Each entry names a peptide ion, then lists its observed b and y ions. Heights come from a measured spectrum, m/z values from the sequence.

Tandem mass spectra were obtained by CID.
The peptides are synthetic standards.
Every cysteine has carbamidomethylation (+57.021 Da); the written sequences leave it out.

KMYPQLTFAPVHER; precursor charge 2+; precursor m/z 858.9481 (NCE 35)
304.162=0.02 y(2)
423.206=0.19 b(3)
441.220=0.06 y(3)
540.289=0.01 y(4)
599.322=0.04 y(10)²⁺
637.342=0.47 y(5)
638.842=0.18 b(11)²⁺
648.317=0.42 b(5)
708.379=0.30 y(6)
729.380=0.54 y(12)²⁺
761.401=0.15 b(6)
771.892=0.02 b(13)²⁺
794.901=0.24 y(13)²⁺
855.447=0.02 y(7)
956.495=0.50 y(8)
1009.518=0.09 b(8)
1069.579=0.24 y(9)
1080.555=0.18 b(9)
1197.637=0.07 y(10)
1276.676=0.06 b(11)
1294.690=1.00 y(11)
1413.735=0.03 b(12)
1457.754=0.07 y(12)
1542.777=0.06 b(13)
1588.794=0.02 y(13)

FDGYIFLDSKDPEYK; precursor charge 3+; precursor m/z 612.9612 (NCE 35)
263.103=0.09 b(2)
310.176=0.06 y(2)
320.124=0.02 b(3)
433.716=0.06 y(7)²⁺
483.187=0.02 b(4)
491.230=0.02 y(8)²⁺
536.271=0.16 y(4)
547.772=0.03 y(9)²⁺
596.271=0.02 b(5)
621.306=0.07 y(10)²⁺
651.298=0.09 y(5)
677.848=0.42 y(11)²⁺
759.380=0.07 y(12)²⁺
764.354=0.03 b(13)²⁺
787.891=1.00 y(13)²⁺
845.885=0.26 b(14)²⁺
971.451=0.01 b(8)

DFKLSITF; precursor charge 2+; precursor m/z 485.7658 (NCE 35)
166.086=0.53 y(1)
252.644=0.03 b(4)²⁺
263.103=0.07 b(2)
267.134=0.71 y(2)
354.718=0.03 y(6)²⁺
380.218=0.21 y(3)
391.198=0.06 b(3)
403.226=0.33 b(7)²⁺
428.252=0.03 y(7)²⁺
467.250=0.67 y(4)
504.282=0.40 b(4)
580.334=0.07 y(5)
591.314=0.26 b(5)
704.398=0.80 b(6)
708.429=0.03 y(6)
805.445=1.00 b(7)

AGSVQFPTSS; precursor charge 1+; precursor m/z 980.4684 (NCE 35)
391.182=0.24 y(4)
443.225=0.03 b(5)
538.251=0.59 y(5)
590.293=1.00 b(6)
666.309=0.25 y(6)
687.346=0.04 b(7)
765.378=0.15 y(7)
788.394=0.18 b(8)
852.410=0.06 y(8)
875.426=0.63 b(9)
909.431=0.02 y(9)